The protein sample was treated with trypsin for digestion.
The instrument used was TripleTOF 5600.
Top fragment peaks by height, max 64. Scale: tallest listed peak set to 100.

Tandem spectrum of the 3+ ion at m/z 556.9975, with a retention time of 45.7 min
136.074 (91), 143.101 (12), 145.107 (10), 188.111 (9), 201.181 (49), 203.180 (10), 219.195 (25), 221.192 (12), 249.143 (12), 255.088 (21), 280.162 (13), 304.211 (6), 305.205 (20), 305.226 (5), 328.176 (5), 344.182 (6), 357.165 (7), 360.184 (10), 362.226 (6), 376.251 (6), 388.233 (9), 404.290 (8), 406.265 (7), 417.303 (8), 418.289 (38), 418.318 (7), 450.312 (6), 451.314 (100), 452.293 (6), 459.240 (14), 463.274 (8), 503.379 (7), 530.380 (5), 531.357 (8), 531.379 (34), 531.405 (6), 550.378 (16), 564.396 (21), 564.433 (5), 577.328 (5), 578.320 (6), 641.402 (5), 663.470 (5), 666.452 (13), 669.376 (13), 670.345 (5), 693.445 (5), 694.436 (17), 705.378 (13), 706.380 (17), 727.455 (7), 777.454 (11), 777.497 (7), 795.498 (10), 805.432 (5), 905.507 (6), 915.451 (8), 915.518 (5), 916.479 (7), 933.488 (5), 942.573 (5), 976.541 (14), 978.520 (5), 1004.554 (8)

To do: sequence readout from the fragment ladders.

The neutral mass is 1667.971 Da for the 3+ precursor at m/z 556.9975.

y series | from C-terminus | start H2O + H+ (19.018):
y1 451.314: +432.296 = K(+304.21)
y2 564.396: +113.082 = L/I
y3 727.455: +163.059 = Y
Going from the last y ion to the whole peptide (MH+): 941.52 = an open gap

The b ions, taken from the N-terminus, build up from a proton (1.007):
b1 418.289: +417.282 = L/I with the terminal +304.21
b2 531.379: +113.090 = L/I
b3 694.436: +163.057 = Y
b4 795.498: +101.062 = T
b5 942.573: +147.075 = F
What is left from the last b ion to MH+ less water: 708.39 = an open gap

The peptide comes out as [+304.2054]-ILYTFYLK[+304.2054], calculated mass 1668.011 Da. Caveat: nothing in these steps tells L from I.

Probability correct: 0.99
What each peak is: immonium Y = 136.074, b1 = 418.289, y1 = 451.314, a2 = 503.379, b2 = 531.379, y2 = 564.396, a3 = 666.452, b3 = 694.436, y3 = 727.455, b4 = 795.498, b5 = 942.573